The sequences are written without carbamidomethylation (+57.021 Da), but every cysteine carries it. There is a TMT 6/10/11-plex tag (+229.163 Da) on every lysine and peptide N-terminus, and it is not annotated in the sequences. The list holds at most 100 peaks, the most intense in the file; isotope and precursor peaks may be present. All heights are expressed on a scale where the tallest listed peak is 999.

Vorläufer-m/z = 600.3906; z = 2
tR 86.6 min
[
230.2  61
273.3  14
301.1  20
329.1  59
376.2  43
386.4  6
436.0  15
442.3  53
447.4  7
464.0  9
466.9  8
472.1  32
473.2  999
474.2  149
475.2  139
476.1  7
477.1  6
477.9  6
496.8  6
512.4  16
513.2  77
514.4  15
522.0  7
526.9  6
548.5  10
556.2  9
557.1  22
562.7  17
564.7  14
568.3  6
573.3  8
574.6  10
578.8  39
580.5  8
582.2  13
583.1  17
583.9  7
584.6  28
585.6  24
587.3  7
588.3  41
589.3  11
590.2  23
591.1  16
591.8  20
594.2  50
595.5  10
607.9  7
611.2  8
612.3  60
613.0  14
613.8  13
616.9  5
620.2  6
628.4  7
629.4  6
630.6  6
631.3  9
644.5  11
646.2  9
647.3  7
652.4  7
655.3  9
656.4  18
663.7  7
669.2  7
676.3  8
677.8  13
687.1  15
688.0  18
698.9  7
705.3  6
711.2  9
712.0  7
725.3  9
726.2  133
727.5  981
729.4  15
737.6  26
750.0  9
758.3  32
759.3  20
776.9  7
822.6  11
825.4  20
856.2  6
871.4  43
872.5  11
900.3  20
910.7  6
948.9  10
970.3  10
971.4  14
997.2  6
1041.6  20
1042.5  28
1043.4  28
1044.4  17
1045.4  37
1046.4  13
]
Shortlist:
* VLAVDPK (prob. 0.98)
Molecular formula: C50[13C]8H100N10[15N]2O14 | Calculated monoisotopic mass: 1198.7691 Da | Share of listed intensity explained: 66% | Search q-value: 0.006 | Protein: FK506-binding protein-like (Fkbpl, O35450) | Location: 310-316 | Protein's organism: Mus musculus | Order not fixed by the main ion series: none
Peak assignments:
b1: 329.1
y1: 376.2
b2: 442.3
y2: 473.2
y2 iso1: 474.2
b3: 513.2
y3: 588.3
y3 iso1: 589.3
b4-H2O: 594.2
b4: 612.3
b5: 727.5
y5: 758.3
y5 iso1: 759.3
y6: 871.4
y6 iso1: 872.5

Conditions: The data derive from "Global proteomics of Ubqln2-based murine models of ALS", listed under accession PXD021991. Species listed for the study: Homo sapiens and Mus musculus. Experimental condition: material: hippocampus; tmt channels: Ubqln2 knockout and wild type littermates mixed; method: TMT10-plex SPS-MS3, Orbitrap Fusion; fraction: 12. Protein digestion was performed with trypsin. The fragments were produced by CID. Fragment m/z values are accurate only to about 0.5.